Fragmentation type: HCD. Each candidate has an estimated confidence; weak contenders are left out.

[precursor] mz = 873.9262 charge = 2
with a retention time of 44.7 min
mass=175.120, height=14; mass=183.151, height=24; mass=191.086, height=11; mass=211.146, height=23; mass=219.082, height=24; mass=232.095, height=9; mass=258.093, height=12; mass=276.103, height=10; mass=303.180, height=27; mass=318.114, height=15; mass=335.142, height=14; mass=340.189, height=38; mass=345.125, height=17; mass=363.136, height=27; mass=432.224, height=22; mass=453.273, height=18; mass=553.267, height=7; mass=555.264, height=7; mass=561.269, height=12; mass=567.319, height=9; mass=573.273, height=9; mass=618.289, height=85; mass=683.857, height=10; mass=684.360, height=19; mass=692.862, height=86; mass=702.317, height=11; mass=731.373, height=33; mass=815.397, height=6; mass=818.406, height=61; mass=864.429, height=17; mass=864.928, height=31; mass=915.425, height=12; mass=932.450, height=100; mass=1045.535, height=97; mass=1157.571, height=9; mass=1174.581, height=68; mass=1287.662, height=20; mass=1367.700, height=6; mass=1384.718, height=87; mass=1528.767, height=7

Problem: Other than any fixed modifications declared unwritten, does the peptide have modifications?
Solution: No, none to report.

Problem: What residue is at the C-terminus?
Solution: Arginine, written R.

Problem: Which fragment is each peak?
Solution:
ion	m/z
y1	175.120
y2	303.180
y3	432.224
y4	561.269
y5	618.289
y6	731.373
y7	818.406
y8	932.450
y9	1045.535
y10	1174.581
y11	1287.662
y12	1384.718
y12++	692.862
y14	1528.767
b2	219.082
b3	276.103
b4	363.136
b6	573.273
b7	702.317
b8	815.397
y8-NH3	915.425
y12-NH3	1367.700
y12-H2O++	683.857
b3-H2O	258.093
b4-H2O	345.125
b6-H2O	555.264
a2	191.086
a4	335.142
parent-H2O++	864.928
internal PL-CO	183.151
internal PL	211.146
internal SGS	232.095
internal PLE	340.189
internal PLEL	453.273
internal PLELN	567.319

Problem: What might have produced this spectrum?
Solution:
1. MSGSPLELNSLGEEQR: confident, 99%

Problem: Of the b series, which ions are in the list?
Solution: b2, b3, b4, b6, b7 and b8.